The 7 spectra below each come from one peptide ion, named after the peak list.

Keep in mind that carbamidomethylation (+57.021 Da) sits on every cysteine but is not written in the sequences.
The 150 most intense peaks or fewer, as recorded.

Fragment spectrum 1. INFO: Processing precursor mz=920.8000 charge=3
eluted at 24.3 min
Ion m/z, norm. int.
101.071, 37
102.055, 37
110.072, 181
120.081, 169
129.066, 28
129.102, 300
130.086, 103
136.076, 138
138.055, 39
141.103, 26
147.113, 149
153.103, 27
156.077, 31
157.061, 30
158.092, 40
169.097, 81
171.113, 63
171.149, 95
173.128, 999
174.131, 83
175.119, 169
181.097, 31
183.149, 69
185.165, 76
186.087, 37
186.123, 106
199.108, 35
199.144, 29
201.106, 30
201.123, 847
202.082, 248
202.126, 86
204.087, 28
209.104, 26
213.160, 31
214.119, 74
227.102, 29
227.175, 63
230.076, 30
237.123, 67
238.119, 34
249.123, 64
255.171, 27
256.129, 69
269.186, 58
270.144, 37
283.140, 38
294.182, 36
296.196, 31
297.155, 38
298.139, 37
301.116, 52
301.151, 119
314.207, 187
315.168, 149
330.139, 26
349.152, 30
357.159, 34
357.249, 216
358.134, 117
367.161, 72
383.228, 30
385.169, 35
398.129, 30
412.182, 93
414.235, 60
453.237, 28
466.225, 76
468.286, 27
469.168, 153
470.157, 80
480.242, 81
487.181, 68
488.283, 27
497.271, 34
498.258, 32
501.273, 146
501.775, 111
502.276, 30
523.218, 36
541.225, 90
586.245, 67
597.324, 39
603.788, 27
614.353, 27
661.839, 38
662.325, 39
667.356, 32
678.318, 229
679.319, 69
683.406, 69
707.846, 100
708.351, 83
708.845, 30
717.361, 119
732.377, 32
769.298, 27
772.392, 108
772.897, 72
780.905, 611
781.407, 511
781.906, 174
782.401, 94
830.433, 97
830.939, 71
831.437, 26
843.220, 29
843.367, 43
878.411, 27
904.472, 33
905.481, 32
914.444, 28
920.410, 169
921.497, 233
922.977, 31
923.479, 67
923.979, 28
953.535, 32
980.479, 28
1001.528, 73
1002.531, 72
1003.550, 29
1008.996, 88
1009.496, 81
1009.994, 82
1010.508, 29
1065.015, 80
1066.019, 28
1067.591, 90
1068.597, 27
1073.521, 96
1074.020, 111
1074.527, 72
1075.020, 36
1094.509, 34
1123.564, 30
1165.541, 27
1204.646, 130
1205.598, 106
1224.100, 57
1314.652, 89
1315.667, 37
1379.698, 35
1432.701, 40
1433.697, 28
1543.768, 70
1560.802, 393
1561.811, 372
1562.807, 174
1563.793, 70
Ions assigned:
mz,ion
147.113,y1
357.249,y3
683.406,y6
953.535,y8
1067.591,y9
1204.646,y10
732.377,y12^2
1560.802,y13
780.905,y13^2
830.433,y14^2
922.977,y16^2
980.479,y17^2
1008.996,y18^2
1073.521,y19^2
201.123,b2
314.207,b3
614.353,b6
129.102,y1-18
130.086,y1-17
468.286,y4-17
1543.768,y13-17
772.392,y13-17^2
1065.015,y19-17^2
296.196,b3-18
383.228,b4-18
497.271,b5-18
498.258,b5-17
597.324,b6-17
173.128,a2
158.092,NA-28 internal
171.113,AV internal
181.097,PT-18 internal
186.087,NA internal
186.123,NV-28 internal
199.108,PT internal
202.082,SN internal
214.119,NV internal
227.175,LL internal
230.076,DN internal
283.140,SNV-18 internal
297.155,LSN-18 internal
301.116,DNA internal
301.151,SNV internal
315.168,LSN internal
357.159,PMQ internal
358.134,GDNA internal
414.235,LSNV internal
101.071,imm Q
102.055,imm E
110.072,imm H
174.131,a2 M+1
202.126,b2 M+1
772.897,y13-17^2 M+1
781.407,y13^2 M+1
781.906,y13^2 M+2
782.401,y13^2 M+3
830.939,y14^2 M+1
831.437,y14^2 M+2
923.479,y16^2 M+1
923.979,y16^2 M+2
1009.496,y18^2 M+1
1009.994,y18^2 M+2
1068.597,y9 M+1
1074.020,y19^2 M+1
1074.527,y19^2 M+2
1075.020,y19^2 M+3
1561.811,y13 M+1
1562.807,y13 M+2
Leading candidate: SLLSNVEGDNAVPMQHNNRPTQPLK selected as M+1
How sure: 0.85
Other contenders: SLLSN[Deamidated]VEGDNAVPMQHNNRPTQPLK (0.05)
Calculated monoisotopic mass: 2758.3821 Da
Share of listed intensity explained: 63%
Protein match: Carbonic anhydrase 1 (CA1, P00915)
Protein's organism: Homo sapiens

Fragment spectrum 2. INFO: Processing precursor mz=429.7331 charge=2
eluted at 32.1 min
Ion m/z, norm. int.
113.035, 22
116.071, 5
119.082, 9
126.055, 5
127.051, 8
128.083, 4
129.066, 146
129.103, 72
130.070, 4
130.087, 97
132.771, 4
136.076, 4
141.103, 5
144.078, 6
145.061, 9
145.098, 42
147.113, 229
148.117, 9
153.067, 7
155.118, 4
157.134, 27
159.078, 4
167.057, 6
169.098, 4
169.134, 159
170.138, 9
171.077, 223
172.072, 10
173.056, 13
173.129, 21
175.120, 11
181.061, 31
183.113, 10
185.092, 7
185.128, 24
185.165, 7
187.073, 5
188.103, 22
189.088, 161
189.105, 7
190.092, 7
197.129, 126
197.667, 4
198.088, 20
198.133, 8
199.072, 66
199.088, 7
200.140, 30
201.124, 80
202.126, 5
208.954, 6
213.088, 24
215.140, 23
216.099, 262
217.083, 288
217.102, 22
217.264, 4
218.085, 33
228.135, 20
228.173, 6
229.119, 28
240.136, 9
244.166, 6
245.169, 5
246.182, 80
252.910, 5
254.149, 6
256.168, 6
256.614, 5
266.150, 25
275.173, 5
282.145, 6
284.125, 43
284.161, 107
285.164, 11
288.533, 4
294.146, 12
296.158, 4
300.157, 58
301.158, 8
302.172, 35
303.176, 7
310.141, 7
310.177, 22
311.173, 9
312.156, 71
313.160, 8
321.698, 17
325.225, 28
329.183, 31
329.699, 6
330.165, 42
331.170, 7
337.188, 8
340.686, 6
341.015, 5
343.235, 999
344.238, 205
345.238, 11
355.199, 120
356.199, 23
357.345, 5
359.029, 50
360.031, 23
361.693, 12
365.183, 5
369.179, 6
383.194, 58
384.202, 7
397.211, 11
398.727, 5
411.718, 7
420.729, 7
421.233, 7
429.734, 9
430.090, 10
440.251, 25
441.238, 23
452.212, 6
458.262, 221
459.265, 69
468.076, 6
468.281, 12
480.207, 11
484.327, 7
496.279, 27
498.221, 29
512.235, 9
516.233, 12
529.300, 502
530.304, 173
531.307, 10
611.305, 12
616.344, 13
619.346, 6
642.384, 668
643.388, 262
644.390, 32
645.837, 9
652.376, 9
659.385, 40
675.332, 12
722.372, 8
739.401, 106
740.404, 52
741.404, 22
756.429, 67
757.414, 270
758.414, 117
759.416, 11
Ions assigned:
mz,ion
147.113,y1
246.182,y2
343.235,y3
458.262,y4
529.300,y5
642.384,y6
321.698,y6^2
757.414,y7
217.083,b2
330.165,b3
516.233,b5
129.103,y1-18
130.087,y1-17
228.173,y2-18
325.225,y3-18
440.251,y4-18
441.238,y4-17
739.401,y7-18
199.072,b2-18
312.156,b3-18
383.194,b4-18
498.221,b5-18
189.088,a2
302.172,a3
420.729,precursor-18^2
429.734,precursor^2
157.134,LA-28 internal
159.078,AD-28 internal
169.134,PV-28 internal
185.092,DP-28 internal
185.128,LA internal
187.073,AD internal
197.129,PV internal
201.124,N[Deamidated]L-28 internal
213.088,DP internal
229.119,N[Deamidated]L internal
284.125,ADP internal
300.157,N[Deamidated]LA internal
397.211,LADP internal
148.117,y1 M+1
170.138,PV-28 internal M+1
190.092,a2 M+1
198.133,PV internal M+1
202.126,N[Deamidated]L-28 internal M+1
218.085,b2 M+1
301.158,N[Deamidated]LA internal M+1
303.176,a3 M+1
313.160,b3-18 M+1
331.170,b3 M+1
344.238,y3 M+1
421.233,precursor-18^2 M+1
459.265,y4 M+1
530.304,y5 M+1
531.307,y5 M+2
643.388,y6 M+1
644.390,y6 M+2
740.404,y7-18 M+1
741.404,y7-18 M+2
758.414,y7 M+1
759.416,y7 M+2
Leading candidate: TN[Deamidated]LADPVK
How sure: 0.99
Calculated monoisotopic mass: 857.4494 Da
Share of listed intensity explained: 75%
Protein match: Dehydrogenase/reductase SDR family member 9 (DHRS9, Q9BPW9)
Protein's organism: Homo sapiens

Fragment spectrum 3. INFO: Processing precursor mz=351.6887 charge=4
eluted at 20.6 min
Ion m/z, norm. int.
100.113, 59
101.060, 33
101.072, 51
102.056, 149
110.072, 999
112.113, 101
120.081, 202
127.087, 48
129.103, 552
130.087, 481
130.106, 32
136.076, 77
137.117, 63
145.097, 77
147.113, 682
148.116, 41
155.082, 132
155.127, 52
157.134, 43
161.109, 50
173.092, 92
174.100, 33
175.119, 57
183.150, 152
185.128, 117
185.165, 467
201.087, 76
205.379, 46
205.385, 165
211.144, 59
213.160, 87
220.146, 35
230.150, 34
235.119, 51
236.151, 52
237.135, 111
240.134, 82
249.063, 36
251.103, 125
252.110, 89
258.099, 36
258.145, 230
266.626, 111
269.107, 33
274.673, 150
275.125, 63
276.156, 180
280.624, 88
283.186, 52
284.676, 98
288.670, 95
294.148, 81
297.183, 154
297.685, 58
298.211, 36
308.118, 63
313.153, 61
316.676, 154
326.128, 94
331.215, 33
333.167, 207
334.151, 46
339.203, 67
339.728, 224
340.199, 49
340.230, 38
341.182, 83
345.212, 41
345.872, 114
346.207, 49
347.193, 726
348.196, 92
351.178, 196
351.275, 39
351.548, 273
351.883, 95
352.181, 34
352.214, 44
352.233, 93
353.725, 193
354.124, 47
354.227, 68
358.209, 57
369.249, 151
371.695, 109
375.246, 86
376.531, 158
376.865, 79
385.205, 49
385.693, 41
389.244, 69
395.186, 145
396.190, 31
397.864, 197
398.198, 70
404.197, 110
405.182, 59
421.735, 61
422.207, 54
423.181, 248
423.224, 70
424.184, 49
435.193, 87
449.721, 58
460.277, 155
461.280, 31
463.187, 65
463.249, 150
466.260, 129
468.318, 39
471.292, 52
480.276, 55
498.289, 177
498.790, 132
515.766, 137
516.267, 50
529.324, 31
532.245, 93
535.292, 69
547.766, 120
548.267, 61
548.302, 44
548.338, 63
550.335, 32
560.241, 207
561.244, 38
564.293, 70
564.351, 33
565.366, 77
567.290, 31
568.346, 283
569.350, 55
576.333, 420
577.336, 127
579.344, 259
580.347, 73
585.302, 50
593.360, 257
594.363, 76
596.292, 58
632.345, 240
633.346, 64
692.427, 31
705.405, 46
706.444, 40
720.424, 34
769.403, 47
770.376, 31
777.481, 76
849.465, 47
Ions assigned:
mz,ion
147.113,y1
294.148,y2
422.207,y3
535.292,y4
632.345,y5
316.676,y5^2
769.403,y6
385.205,y6^2
547.766,y9^2
596.292,y10^2
397.864,y10^3
213.160,b2
129.103,y1-18
130.087,y1-17
230.150,y2-64
358.209,y3-64
404.197,y3-18
405.182,y3-17
471.292,y4-64
568.346,y5-64
284.676,y5-64^2
705.405,y6-64
515.766,y9-64^2
564.293,y10-64^2
185.165,a2
326.128,GMH internal
339.203,PIQ internal
423.181,PGMH internal
463.187,GMHH internal
560.241,PGMHH internal
101.072,imm Q
110.072,imm H
130.106,y1-18 M+1
148.116,y1 M+1
398.198,y10^3 M+1
424.184,PGMH internal M+1
516.267,y9-64^2 M+1
548.267,y9^2 M+1
561.244,PGMHH internal M+1
569.350,y5-64 M+1
633.346,y5 M+1
Leading candidate: VLPGMHHPIQM[Oxidation]K
How sure: 0.99
Calculated monoisotopic mass: 1402.7213 Da
Share of listed intensity explained: 38%
Protein match: CUGBP Elav-like family member 1 (CELF1, Q92879)
Protein's organism: Homo sapiens

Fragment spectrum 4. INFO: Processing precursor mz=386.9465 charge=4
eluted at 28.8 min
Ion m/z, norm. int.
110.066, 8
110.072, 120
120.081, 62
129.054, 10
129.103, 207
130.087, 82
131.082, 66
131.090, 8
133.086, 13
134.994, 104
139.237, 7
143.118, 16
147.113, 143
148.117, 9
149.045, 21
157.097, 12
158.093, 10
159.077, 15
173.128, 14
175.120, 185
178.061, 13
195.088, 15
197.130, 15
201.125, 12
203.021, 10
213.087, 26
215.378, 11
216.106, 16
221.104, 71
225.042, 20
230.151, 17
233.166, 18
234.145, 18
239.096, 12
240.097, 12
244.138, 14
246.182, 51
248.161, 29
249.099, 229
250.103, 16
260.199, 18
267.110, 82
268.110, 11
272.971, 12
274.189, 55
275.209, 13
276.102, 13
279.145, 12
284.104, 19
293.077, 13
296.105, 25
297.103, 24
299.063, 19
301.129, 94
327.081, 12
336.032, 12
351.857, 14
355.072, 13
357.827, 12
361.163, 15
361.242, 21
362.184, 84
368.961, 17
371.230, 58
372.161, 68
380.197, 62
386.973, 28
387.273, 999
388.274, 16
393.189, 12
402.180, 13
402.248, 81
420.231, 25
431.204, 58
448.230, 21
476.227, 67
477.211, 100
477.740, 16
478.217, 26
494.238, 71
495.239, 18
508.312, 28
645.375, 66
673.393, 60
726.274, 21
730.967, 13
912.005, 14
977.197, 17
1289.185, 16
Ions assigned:
mz,ion
147.113,y1
248.161,y2
361.242,y3
508.312,y4
645.375,y5
420.231,y7^2
477.740,y8^2
267.110,b2
380.197,b3
494.238,b4
129.103,y1-18
130.087,y1-17
230.151,y2-18
249.099,b2-18
362.184,b3-18
476.227,b4-18
477.211,b4-17
195.088,GH internal
213.087,PN[Deamidated] internal
110.072,imm H
120.081,imm F
131.090,y1-17 M+1
148.117,y1 M+1
250.103,b2-18 M+1
478.217,b4-17 M+1
495.239,b4 M+1
Leading candidate: EHLNPN[Deamidated]GHHFLTK
How sure: 0.99
Calculated monoisotopic mass: 1543.7532 Da
Share of listed intensity explained: 38%
Protein match: Structure-specific endonuclease subunit MUS81 (MUS81, Q96NY9)
Protein's organism: Homo sapiens

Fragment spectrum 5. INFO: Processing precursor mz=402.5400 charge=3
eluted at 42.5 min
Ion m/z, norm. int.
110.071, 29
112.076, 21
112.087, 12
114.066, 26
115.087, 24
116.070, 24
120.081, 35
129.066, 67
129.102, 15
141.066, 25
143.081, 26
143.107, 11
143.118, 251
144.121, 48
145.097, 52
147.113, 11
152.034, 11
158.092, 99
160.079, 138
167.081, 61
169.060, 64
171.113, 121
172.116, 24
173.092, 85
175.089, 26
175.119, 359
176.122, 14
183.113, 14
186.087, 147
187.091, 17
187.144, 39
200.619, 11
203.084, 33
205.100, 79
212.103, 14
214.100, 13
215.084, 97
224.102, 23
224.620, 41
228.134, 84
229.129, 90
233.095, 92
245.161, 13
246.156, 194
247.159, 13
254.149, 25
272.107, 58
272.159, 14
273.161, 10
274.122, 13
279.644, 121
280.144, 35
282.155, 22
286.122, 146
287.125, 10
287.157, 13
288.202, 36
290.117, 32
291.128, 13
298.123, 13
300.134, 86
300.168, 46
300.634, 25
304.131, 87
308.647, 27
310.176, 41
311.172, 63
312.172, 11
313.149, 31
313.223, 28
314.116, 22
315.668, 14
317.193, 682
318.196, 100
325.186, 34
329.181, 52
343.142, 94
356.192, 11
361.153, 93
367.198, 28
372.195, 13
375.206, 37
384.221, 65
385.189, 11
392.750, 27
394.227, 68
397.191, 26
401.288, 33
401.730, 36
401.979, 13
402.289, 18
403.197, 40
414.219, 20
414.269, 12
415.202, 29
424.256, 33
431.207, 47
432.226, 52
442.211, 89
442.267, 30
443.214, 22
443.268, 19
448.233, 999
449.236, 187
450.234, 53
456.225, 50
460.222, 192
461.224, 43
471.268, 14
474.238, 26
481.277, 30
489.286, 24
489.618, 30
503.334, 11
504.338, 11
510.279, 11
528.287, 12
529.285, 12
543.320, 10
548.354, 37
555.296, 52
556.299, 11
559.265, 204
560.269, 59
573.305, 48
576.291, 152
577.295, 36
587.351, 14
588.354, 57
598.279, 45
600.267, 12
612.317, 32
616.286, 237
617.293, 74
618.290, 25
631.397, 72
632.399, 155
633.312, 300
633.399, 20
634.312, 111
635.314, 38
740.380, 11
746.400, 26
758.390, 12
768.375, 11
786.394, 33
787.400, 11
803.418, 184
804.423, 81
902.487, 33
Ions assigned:
mz,ion
175.119,y1
246.156,y2
317.193,y3
448.233,y4
224.620,y4^2
576.291,y5
633.312,y6
746.400,y7
803.418,y8
902.487,y9
233.095,b2
304.131,b3
460.222,b5
573.305,b6
758.390,b8
158.092,y1-17
229.129,y2-17
300.168,y3-17
431.207,y4-17
559.265,y5-17
616.286,y6-17
308.647,y6-17^2
786.394,y8-17
215.084,b2-18
286.122,b3-18
385.189,b4-18
442.211,b5-18
555.296,b6-18
612.317,b7-18
740.380,b8-18
205.100,a2
432.226,a5
115.087,AA-28 internal
143.081,AA internal
143.118,AV-28 internal
145.097,TA-28 internal
171.113,AV internal
173.092,TA internal
175.089,MA-28 internal
186.087,GQ internal
203.084,MA internal
228.134,AVG internal
254.149,TAV-18 internal
272.159,TAV internal
274.122,MAA internal
329.181,TAVG internal
356.192,GLGQ internal
112.087,imm R-17
144.121,AV-28 internal M+1
172.116,AV internal M+1
176.122,y1 M+1
187.091,GQ internal M+1
247.159,y2 M+1
287.125,b3-18 M+1
318.196,y3 M+1
443.214,b5-18 M+1
449.236,y4 M+1
461.224,b5 M+1
556.299,b6-18 M+1
560.269,y5-17 M+1
577.295,y5 M+1
617.293,y6-17 M+1
634.312,y6 M+1
635.314,y6 M+2
787.400,y8-17 M+1
804.423,y8 M+1
Leading candidate: MTAVGLGQMAAR
How sure: 0.90
Calculated monoisotopic mass: 1204.6056 Da
Share of listed intensity explained: 70%
Protein match: Solute carrier family 22 member 12 (SLC22A12, Q96S37)
Protein's organism: Homo sapiens

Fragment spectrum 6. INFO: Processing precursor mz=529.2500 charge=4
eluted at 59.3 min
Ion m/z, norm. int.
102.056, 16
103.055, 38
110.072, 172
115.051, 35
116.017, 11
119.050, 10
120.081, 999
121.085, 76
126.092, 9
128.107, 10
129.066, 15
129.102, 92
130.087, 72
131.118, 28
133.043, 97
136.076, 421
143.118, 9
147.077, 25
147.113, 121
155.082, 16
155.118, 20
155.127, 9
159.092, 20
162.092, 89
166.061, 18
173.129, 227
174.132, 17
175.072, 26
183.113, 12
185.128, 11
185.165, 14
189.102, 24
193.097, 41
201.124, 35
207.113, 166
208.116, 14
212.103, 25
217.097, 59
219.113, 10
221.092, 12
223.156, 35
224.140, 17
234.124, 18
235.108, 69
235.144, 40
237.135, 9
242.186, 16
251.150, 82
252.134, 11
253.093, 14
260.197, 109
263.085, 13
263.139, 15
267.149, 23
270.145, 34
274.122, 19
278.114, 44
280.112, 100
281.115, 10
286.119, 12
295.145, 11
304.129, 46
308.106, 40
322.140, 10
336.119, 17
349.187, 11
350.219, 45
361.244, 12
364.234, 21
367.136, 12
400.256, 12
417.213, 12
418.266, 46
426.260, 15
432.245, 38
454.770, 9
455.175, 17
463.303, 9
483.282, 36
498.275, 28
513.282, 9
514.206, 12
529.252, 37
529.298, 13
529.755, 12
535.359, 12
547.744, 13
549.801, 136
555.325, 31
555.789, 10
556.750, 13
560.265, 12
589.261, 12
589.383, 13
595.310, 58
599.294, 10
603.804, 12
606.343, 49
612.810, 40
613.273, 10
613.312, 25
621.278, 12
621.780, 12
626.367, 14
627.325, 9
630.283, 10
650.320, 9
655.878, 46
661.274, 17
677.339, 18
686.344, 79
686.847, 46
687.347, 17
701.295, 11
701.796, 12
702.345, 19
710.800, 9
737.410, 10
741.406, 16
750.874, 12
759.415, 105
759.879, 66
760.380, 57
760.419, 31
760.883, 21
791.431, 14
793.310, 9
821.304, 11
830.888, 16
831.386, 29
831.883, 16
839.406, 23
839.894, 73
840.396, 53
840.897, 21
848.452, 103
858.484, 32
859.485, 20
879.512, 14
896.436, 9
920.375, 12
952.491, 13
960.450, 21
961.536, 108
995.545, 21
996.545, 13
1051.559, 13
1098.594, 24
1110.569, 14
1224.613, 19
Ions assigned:
mz,ion
147.113,y1
260.197,y2
361.244,y3
418.266,y4
555.325,y5
759.415,y7
858.484,y8
995.545,y9
498.275,y9^2
1110.569,y10
555.789,y10^2
1224.613,y11
612.810,y11^2
686.344,y12^2
759.879,y13^2
839.894,y14^2
560.265,y14^3
896.436,y15^2
235.108,b2
322.140,b3
129.102,y1-18
130.087,y1-17
242.186,y2-18
400.256,y4-18
201.124,y4-17^2
741.406,y7-18
603.804,y11-18^2
677.339,y12-18^2
750.874,y13-18^2
830.888,y14-18^2
831.386,y14-17^2
217.097,b2-18
304.129,b3-18
417.213,b4-18
207.113,a2
147.077,SS-28 internal
175.072,SS internal
237.135,HV internal
253.093,DH internal
267.149,FF-28 internal
274.122,LC internal
280.112,CF-28 internal
295.145,FF internal
308.106,CF internal
367.136,NDH internal
455.175,CFF internal
514.206,FNDH internal
110.072,imm H
120.081,imm F
133.043,imm C(cam)
121.085,imm F M+1
208.116,a2 M+1
281.115,CF-28 internal M+1
613.312,y11^2 M+1
686.847,y12^2 M+1
687.347,y12^2 M+2
760.380,y13^2 M+1
760.419,y7 M+1
760.883,y13^2 M+2
831.883,y14-17^2 M+1
840.396,y14^2 M+1
840.897,y14^2 M+2
859.485,y8 M+1
996.545,y9 M+1
Leading candidate: FSSLCFFNDHVGFHGTIK selected as M+1
How sure: 0.90
Calculated monoisotopic mass: 2111.9887 Da
Share of listed intensity explained: 57%
Protein match: Pseudouridylate synthase PUS7L (PUS7L, Q9H0K6)
Protein's organism: Homo sapiens

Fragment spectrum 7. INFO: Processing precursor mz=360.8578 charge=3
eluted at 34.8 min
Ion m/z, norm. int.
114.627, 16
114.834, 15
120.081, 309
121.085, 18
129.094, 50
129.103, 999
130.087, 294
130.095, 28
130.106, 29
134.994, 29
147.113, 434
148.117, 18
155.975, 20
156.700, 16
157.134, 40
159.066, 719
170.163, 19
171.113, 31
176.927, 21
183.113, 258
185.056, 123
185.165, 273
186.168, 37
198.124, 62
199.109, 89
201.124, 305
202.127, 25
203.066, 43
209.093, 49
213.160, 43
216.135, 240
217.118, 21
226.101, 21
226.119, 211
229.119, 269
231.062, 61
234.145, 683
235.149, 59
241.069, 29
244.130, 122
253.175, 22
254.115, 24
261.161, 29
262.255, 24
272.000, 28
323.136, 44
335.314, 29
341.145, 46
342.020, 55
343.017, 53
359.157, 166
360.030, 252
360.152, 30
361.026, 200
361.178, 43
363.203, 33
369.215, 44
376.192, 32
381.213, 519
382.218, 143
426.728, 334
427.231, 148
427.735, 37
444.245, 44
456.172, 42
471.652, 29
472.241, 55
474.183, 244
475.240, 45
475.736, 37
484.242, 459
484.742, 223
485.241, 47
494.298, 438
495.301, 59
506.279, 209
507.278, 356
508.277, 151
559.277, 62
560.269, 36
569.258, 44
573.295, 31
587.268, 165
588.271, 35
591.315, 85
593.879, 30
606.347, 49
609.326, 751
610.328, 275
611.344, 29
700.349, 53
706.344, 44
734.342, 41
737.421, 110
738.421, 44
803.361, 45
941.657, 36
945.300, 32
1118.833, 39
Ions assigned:
mz,ion
147.113,y1
234.145,y2
381.213,y3
494.298,y4
609.326,y5
737.421,y6
369.215,y6^2
426.728,y7^2
484.242,y8^2
229.119,b2
472.241,b4
587.268,b5
700.349,b6
129.103,y1-18
130.087,y1-17
216.135,y2-18
217.118,y2-17
363.203,y3-18
591.315,y5-18
475.240,y8-18^2
569.258,b5-18
201.124,a2
444.245,a4
559.277,a5
203.066,DD-28 internal
231.062,DD internal
244.130,DK internal
261.161,LF internal
359.157,DDK internal
474.183,DDKD internal
120.081,imm F
121.085,imm F M+1
130.106,y1-18 M+1
148.117,y1 M+1
202.127,a2 M+1
235.149,y2 M+1
382.218,y3 M+1
427.231,y7^2 M+1
427.735,y7^2 M+2
484.742,y8^2 M+1
485.241,y8^2 M+2
495.301,y4 M+1
588.271,b5 M+1
610.328,y5 M+1
738.421,y6 M+1
Leading candidate: LDDKDLFSK
How sure: 0.99
Calculated monoisotopic mass: 1079.5499 Da
Share of listed intensity explained: 67%
Protein match: Copine-7 (CPNE7, Q9UBL6)
Protein's organism: Homo sapiens

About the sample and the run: Organism of origin: Homo sapiens. Proteins were subjected to digestion with trypsin. The fragments were produced by HCD.